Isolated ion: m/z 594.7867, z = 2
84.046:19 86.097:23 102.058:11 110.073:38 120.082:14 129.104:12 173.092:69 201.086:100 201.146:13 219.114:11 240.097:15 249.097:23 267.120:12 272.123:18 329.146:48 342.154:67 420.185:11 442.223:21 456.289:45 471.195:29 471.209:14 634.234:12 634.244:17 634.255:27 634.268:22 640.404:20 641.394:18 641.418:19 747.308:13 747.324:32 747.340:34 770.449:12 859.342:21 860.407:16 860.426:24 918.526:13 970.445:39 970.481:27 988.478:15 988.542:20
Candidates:
  AEQLLYEHW 0.99
Calculated mass: 1187.5611 Da; Intensity explained: 52%; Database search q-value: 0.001; Protein match: Trichoplein keratin filament-binding protein (TCHP, Q9BT92); Location: 135-143; Organism: Homo sapiens; Measured neutral mass: 1187.559 Da; Stretches of unproven order: A1-E2, H8-W9
Matched peaks:
86.097: imm L/I
110.073: imm H
173.092: a2
201.086: b2
329.146: b3
342.154: y2
442.223: b4
471.195: y3
634.255: y4
747.340: y5
860.426: y6
970.481: y7-H2O
988.478: y7

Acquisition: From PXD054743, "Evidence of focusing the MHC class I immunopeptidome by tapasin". Organism: Homo sapiens. Sample conditions: strain: LCL 721.220; material: B-lymphoblast cell line; genotype: HLA-B*44:02 with tapasin; extract: MHC class I immunoaffinity purified peptides, acid eluted; fraction: 3. No digest: the peptides were measured without adding a protease. Acquisition was done on TripleTOF 5600.